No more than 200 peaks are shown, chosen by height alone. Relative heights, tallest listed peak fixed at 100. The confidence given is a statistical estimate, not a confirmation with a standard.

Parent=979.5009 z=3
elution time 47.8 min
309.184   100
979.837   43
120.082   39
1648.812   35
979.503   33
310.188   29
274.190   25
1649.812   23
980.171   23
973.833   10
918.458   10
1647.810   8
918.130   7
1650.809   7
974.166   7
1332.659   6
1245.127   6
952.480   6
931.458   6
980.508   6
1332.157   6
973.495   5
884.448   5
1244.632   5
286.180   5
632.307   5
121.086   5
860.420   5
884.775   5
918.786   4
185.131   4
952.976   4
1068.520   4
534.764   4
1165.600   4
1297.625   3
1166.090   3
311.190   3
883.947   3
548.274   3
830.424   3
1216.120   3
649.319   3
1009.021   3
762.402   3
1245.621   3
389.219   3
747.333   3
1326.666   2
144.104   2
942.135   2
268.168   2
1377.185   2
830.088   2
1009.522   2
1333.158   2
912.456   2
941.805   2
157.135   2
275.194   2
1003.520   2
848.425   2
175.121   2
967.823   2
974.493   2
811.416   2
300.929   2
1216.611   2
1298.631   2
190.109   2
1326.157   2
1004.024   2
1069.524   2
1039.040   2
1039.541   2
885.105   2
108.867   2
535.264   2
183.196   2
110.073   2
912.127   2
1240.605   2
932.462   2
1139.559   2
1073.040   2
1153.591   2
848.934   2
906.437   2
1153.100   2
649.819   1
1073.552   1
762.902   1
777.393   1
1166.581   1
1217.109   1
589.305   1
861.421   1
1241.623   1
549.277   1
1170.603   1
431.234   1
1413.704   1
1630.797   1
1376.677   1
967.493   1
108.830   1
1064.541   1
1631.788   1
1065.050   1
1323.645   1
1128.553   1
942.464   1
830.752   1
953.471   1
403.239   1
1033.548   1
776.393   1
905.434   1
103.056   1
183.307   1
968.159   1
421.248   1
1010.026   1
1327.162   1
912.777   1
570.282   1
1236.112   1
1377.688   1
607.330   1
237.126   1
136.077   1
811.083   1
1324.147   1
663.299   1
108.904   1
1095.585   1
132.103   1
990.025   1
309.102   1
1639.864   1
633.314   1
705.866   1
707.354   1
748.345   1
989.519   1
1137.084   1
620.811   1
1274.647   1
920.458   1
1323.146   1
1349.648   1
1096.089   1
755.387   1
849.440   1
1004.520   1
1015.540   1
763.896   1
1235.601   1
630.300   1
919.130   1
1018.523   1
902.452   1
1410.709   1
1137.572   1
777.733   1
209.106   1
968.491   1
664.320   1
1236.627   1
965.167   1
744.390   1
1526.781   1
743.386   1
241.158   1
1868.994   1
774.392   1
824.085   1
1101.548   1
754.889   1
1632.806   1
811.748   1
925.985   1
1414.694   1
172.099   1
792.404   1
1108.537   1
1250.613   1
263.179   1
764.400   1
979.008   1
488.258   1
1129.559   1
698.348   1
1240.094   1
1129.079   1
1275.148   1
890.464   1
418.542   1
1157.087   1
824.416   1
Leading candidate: LATYGTGQQLHAGDLIGTAHAIDQDDVR, 99%
Modified residues: none; Molecular formula: C125H198N38O44; Monoisotopic mass: 2935.4424 Da; Error: +13.1 ppm; Explained intensity: 52%; Backbone bonds with an ion: 25 of 27; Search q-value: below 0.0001; Residues whose order the peaks leave open: G13-D14, Q24-D25
Assigned peaks:
979.837 → precursor+++ iso1
979.503 → precursor+++
274.190 → y2
980.171 → precursor+++ iso2
973.833 → precursor-H2O+++ iso1
918.458 → y26+++ iso1
918.130 → y26+++
974.166 → precursor-H2O+++ iso2
1332.659 → b26++ iso1
1245.127 → y24++ iso1
952.480 → y18++
931.458 → y8
980.508 → precursor+++ iso3
1332.157 → b26++
973.495 → precursor-H2O+++
884.448 → y25+++
1244.632 → y24++
286.180 → b3
632.307 → y5
860.420 → y7
918.786 → y26+++ iso2
185.131 → b2
952.976 → y18++ iso1
1068.520 → y9
534.764 → y9++
1165.600 → y22++
1297.625 → y12
883.947 → y17++
1216.120 → y23++
649.319 → y12++
1009.021 → y19++
762.402 → y14++
1245.621 → y24++ iso2
389.219 → y3
747.333 → y6
1326.666 → y25++ iso1
942.135 → y27+++ iso1
268.168 → b3-H2O
1377.185 → y26++ iso1
1009.522 → y19++ iso1
1333.158 → b26++ iso2
941.805 → y27+++
157.135 → a2
275.194 → y2 iso1
1003.520 → b20++
848.425 → y16++
175.121 → y1
974.493 → precursor-H2O+++ iso3
1216.611 → y23++ iso1
1298.631 → y12 iso1
1326.157 → y25++
1004.024 → b20++ iso1
1069.524 → y9 iso1
1039.040 → b21++
1039.541 → b21++ iso1
535.264 → y9++ iso1
110.073 → Imm-H
1240.605 → y11
932.462 → y8 iso1
1139.559 → y10
848.934 → y16++ iso1
1153.100 → b23++
649.819 → y12++ iso1
762.902 → y14++ iso1
1217.109 → y23++ iso2
589.305 → b6-H2O
861.421 → y7 iso1
1170.603 → b11
431.234 → b4-H2O
1413.704 → b14
1376.677 → y26++
1064.541 → y20-NH3++
1065.050 → y20-NH3++ iso1
1323.645 → b26-H2O++ iso1
942.464 → y27+++ iso2
953.471 → y18++ iso2
1033.548 → b10
1010.026 → y19++ iso2
1327.162 → y25++ iso2
570.282 → y10++
1377.688 → y26++ iso2
136.077 → Imm-Y
1324.147 → b26-H2O++ iso2
1095.585 → b22++
1639.864 → b16
633.314 → y5 iso1
705.866 → y13++
707.354 → b14++
1137.084 → y21++
620.811 → y11++
1274.647 → b25++
920.458 → b9
1323.146 → b26-H2O++
1096.089 → b22++ iso1
755.387 → b15-NH3++
849.440 → y16++ iso2
1004.520 → b20++ iso2
1015.540 → b10-H2O
763.896 → b15++
902.452 → b9-H2O
1410.709 → y13
1526.781 → b15
774.392 → b8-H2O
754.889 → b15-H2O++
925.985 → b19-H2O++
792.404 → b8
764.400 → a8
488.258 → b5-H2O
698.348 → b14-H2O++
1275.148 → b25++ iso1
890.464 → b18-H2O++
1157.087 → y22-NH3++

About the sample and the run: Recorded for this sample: material: bacterial cells; medium: meat simulation medium; time: exponential growth phase. The protein sample was treated with trypsin for digestion. Which instrument and fragmentation? Q Exactive HF-X and HCD.